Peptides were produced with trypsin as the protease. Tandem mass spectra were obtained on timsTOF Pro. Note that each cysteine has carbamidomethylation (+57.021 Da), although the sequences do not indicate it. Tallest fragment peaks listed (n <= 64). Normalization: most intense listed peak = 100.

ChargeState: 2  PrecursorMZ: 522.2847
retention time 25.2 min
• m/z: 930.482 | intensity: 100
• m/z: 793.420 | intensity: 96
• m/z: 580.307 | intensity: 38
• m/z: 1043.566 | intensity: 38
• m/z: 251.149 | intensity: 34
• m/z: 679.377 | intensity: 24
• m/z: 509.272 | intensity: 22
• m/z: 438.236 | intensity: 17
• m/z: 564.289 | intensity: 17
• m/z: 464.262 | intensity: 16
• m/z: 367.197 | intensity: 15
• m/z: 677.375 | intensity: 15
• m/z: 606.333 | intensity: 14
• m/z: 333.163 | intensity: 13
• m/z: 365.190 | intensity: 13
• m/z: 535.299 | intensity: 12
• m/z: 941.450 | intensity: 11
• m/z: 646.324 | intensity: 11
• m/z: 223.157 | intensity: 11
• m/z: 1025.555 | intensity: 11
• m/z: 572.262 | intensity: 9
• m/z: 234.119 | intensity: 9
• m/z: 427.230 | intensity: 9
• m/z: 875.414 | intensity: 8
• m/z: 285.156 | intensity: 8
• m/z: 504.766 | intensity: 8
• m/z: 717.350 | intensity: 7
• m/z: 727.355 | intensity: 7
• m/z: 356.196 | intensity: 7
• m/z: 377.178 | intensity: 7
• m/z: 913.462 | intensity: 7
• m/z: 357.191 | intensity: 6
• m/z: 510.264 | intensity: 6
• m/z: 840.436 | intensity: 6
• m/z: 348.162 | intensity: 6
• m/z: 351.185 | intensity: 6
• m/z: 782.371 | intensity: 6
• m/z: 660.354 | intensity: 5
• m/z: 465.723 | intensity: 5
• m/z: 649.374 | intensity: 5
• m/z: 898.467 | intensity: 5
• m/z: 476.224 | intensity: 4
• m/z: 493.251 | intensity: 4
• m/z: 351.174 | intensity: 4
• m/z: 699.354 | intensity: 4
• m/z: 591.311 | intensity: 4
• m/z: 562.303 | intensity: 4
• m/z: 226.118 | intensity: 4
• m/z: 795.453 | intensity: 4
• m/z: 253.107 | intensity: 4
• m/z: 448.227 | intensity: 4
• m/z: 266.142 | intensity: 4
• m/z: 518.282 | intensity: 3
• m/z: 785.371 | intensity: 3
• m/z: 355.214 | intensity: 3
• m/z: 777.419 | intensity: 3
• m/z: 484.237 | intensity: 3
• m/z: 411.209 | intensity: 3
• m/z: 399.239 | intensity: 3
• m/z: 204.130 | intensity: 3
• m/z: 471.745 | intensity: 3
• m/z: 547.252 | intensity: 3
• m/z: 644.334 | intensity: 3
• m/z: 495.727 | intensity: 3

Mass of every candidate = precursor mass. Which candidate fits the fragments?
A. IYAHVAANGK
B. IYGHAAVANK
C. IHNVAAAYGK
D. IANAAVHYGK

Pick C, IHNVAAAYGK. Matches (b and y ions) = 3 for A, 1 for B, 15 for C and 5 for D.

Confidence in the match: confident
Annotation:
* 204.130 = y2+
* 367.197 = y3+
* 438.236 = y4+
* 509.272 = y5+
* 580.307 = y6+
* 679.377 = y7+
* 793.420 = y8+
* 930.482 = y9+
* 251.149 = b2+
* 365.190 = b3+
* 464.262 = b4+
* 535.299 = b5+
* 606.333 = b6+
* 677.375 = b7+
* 840.436 = b8+
* 913.462 = y9-NH3+
* 348.162 = b3-NH3+
* 518.282 = b5-NH3+
* 660.354 = b7-NH3+
* 223.157 = a2+
* 649.374 = a7+
* 1043.566 = p+
* 285.156 = int NVA